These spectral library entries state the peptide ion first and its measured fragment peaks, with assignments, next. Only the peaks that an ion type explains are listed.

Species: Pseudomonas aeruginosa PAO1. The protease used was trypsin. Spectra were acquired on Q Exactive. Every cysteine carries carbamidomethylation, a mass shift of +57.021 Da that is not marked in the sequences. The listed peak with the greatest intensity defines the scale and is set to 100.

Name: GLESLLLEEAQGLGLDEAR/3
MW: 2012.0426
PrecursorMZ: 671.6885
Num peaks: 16
171.1119 28 b2
175.1182 33 y1
200.1026 7 internal-AQ
201.1232 7 internal-SL
229.1179 9 internal-LD
243.1331 12 internal-LE
246.1549 15 y2
259.0898 9 internal-EE
329.1462 7 internal-EAQ
375.1982 10 y3
490.2216 10 y4
603.3051 15 y5
660.3273 100 y6
773.4142 12 y7
830.4354 54 y8
958.4890 13 y9
Conf.: secure

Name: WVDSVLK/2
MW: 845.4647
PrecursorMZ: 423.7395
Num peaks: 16
159.0914 100 Imm-W
159.1118 4 internal-SV-28
187.1076 6 internal-SV
203.0655 4 internal-DS
215.1014 3 internal-VD
242.1854 7 y2-18
258.1598 42 a2
260.1962 58 y2
284.1218 35 internal-VDS-18
302.1344 31 internal-VDS
359.2671 5 y3
401.1986 4 internal-VDSV
415.2210 16 precursor-17^2
446.2954 25 y4
561.3215 43 y5
660.3915 58 y6
Conf.: secure

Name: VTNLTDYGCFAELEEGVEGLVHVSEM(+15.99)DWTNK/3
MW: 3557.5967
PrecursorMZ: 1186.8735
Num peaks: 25
173.1281 13 a2
183.1120 37 b2-18
200.1392 38 internal-NL-28
201.1227 19 b2
216.0973 46 internal-TN
218.0582 12 internal-GC
228.1329 18 internal-NL
261.1544 37 y2
297.1539 87 b3-18
315.1660 100 b3
329.1808 34 internal-TNL
362.1999 33 y3
400.2537 41 a4
428.2479 17 b4
529.3021 12 b5
548.2792 40 y4
644.3250 14 b6
1026.4189 57 y8
1125.4865 20 y9
1262.5360 55 y10
1376.6133 33 y24^2
1531.7158 21 y13
1566.1891 20 y27^2
1660.7684 19 y14
1945.9233 17 y17
Conf.: secure

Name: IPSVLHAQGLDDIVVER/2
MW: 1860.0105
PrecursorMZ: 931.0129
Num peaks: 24
175.1186 43 y1
251.1506 30 internal-LH
284.1603 38 internal-PSV
298.1742 30 b3
369.2496 27 a4
397.2450 48 b4
534.3033 30 internal-PSVLH
615.3771 47 y5
619.3895 24 a6
647.3845 32 b6
676.3522 48 y12^2
730.4001 27 y6
845.4330 12 y7
846.4723 27 b8
874.4670 39 y16^2
874.9697 56 y16^2 iso1
921.9983 12 precursor-18^2
922.5089 39 precursor-17^2
1015.5320 66 y9
1126.5684 46 y10-17
1143.5963 39 y10
1214.6295 100 y11
1351.6970 98 y12
1464.7747 40 y13
Conf.: secure

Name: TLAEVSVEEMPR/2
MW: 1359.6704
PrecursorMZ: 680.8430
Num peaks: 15
175.1189 15 y1
187.1437 100 a2
201.0868 12 internal-AE
215.1383 51 b2
255.1445 7 y2-17
272.1691 13 y2
286.1756 12 b3
415.2160 11 b4
532.2520 10 y4
661.2952 15 y5
760.3617 10 y6
847.3923 72 y7
946.4633 31 y8
1075.4915 28 y9
1146.5427 61 y10
Conf.: secure